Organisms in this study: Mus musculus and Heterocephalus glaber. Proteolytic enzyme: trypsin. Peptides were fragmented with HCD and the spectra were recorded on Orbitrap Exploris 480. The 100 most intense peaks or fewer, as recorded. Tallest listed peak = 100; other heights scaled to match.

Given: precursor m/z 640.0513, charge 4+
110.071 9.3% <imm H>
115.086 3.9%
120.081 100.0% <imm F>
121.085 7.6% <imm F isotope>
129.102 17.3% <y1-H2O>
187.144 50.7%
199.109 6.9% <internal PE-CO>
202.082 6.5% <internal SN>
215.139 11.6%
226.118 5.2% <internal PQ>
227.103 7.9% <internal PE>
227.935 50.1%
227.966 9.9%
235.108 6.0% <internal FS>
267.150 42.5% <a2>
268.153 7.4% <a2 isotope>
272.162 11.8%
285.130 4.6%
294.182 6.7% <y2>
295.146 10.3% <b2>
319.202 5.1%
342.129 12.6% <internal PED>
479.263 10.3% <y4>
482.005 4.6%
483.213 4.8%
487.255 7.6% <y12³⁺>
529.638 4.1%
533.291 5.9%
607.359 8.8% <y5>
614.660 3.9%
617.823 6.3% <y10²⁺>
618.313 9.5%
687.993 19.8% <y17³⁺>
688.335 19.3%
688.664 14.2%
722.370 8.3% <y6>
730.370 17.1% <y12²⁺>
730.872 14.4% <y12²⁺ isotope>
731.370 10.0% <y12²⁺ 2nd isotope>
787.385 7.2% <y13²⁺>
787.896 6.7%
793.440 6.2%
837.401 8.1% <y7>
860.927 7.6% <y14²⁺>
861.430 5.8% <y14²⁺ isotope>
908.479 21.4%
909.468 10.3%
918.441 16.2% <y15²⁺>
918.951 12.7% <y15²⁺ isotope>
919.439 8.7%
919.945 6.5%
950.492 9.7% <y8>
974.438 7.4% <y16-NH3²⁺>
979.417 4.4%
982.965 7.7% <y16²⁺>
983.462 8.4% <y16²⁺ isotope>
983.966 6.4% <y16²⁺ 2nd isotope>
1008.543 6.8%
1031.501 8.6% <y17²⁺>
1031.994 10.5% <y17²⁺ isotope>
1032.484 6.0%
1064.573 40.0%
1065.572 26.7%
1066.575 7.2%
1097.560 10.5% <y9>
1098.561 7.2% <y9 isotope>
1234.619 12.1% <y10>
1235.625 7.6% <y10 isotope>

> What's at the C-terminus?
The residue is lysine (K).

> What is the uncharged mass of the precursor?
Mass (neutral) 2556.176 Da, computed as (m/z − 1.00728) × 4.

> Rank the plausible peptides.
{"FFSNPEDFNPQHFLDDKGQFK": 0.99}

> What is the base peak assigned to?
mz=120.081; ion=imm F; description=the immonium ion of phenylalanine

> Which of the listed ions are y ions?
y2, y4, y5, y6, y7, y8, y9, y10, y12, y13, y14, y15, y16 and y17.

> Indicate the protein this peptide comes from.
Cytochrome P450 (LOC101707867, G5C9W3, Heterocephalus glaber), residues 404 to 424.